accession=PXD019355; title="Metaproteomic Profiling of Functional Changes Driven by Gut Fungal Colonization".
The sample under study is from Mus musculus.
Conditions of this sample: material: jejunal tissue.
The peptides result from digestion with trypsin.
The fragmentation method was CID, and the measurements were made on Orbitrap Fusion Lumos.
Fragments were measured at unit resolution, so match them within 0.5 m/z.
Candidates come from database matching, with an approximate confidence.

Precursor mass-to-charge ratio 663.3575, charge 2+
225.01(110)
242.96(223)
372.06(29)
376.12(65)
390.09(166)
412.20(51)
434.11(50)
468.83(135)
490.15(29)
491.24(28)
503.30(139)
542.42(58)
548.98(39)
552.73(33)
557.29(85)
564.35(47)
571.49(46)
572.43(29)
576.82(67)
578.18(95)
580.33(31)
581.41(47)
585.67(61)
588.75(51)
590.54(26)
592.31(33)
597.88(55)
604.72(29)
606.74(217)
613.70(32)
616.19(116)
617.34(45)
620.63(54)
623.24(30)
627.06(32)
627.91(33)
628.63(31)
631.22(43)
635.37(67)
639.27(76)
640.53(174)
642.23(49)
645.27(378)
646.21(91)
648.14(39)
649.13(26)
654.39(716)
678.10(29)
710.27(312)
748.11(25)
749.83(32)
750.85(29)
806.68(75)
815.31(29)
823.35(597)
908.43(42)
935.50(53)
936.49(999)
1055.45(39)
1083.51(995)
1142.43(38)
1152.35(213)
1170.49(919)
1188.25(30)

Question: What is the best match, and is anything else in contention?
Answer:
1. (tmt)-GFFELLFSH, probability 0.99

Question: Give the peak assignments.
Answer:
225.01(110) y2-H2O
242.96(223) y2
372.06(29) y3-H2O
376.12(65) ?
390.09(166) y3
412.20(51) ?
434.11(50) b2
468.83(135) ?
490.15(29) ?
491.24(28) ?
503.30(139) y4
542.42(58) ?
548.98(39) ?
552.73(33) ?
557.29(85) ?
564.35(47) ?
571.49(46) ?
572.43(29) ?
576.82(67) ?
578.18(95) ?
580.33(31) ?
581.41(47) ?
585.67(61) ?
588.75(51) ?
590.54(26) ?
592.31(33) ?
597.88(55) ?
604.72(29) ?
606.74(217) ?
613.70(32) ?
616.19(116) y5
617.34(45) y5 isotope
620.63(54) ?
623.24(30) ?
627.06(32) ?
627.91(33) ?
628.63(31) ?
631.22(43) ?
635.37(67) ?
639.27(76) ?
640.53(174) ?
642.23(49) ?
645.27(378) ?
646.21(91) ?
648.14(39) ?
649.13(26) ?
654.39(716) prec-H2O 2+
678.10(29) ?
710.27(312) b4
748.11(25) ?
749.83(32) ?
750.85(29) ?
806.68(75) ?
815.31(29) ?
823.35(597) b5
908.43(42) a6
935.50(53) ?
936.49(999) b6
1055.45(39) ?
1083.51(995) b7
1142.43(38) ?
1152.35(213) ?
1170.49(919) b8
1188.25(30) ?

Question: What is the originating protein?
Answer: UDP-glucuronosyltransferase 1A7 (Ugt1a7, Q6ZQM8), residues 116 to 124.

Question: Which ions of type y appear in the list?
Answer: y2, y3, y4 and y5.

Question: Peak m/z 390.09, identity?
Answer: m/z 390.09, ion y3, the last 3 residues (FSH), charge 1+.